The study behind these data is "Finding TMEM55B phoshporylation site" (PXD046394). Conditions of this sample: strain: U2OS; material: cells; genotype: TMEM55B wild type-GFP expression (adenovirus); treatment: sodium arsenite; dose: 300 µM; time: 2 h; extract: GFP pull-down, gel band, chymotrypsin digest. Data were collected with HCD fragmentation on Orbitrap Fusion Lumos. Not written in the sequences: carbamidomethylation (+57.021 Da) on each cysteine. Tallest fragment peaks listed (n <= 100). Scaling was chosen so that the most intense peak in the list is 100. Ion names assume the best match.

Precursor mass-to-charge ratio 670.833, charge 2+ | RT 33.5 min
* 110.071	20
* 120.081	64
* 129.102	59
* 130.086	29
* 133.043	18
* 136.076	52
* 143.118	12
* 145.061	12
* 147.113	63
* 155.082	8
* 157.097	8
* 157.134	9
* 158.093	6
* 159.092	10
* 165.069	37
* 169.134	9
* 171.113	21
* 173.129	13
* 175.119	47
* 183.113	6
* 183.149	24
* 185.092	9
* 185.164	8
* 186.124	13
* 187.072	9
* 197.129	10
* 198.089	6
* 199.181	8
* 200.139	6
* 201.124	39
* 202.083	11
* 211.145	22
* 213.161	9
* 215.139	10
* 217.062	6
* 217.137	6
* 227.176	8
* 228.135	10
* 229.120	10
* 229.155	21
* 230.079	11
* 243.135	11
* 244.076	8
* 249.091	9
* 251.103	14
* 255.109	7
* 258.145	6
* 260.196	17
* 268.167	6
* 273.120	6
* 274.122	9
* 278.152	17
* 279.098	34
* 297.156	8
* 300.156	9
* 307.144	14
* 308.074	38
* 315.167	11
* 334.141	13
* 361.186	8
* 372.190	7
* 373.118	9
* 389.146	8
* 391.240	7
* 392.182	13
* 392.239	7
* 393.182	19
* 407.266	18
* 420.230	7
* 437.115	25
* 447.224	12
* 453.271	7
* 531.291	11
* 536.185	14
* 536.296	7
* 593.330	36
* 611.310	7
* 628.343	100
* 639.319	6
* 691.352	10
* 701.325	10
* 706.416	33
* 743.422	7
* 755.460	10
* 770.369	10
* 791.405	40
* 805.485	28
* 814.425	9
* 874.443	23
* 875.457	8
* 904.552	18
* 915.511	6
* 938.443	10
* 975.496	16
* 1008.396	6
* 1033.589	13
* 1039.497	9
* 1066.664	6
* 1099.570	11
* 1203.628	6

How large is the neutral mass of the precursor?
In daltons, 1339.651, from (m/z − 1.00728) × 2.

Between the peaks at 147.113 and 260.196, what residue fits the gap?
Between the peaks lies a gap of 113.083, matching leucine or isoleucine (L/I), for which the residue mass is 113.084.

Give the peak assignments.
imm(F)	120.081
y_1	147.113
y_1-H2O	129.102
b_2	308.074
y_5	593.330
y_6	706.416
y_1-NH3	130.086
y_7	805.485
b_3	437.115
y_8	904.552
y_3	407.266
imm(C(cam))	133.043
y_2	260.196
b_4	536.185
y_9	1033.589
internal GEF	334.141
internal LGEF	447.224
b_3-CH4SO	373.118
internal LGE	300.156
b_2-CH4SO	244.076

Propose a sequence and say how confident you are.
M[Oxidation]CEVVLGEFLK
Estimated confidence: near certain, 99%
Close rivals: -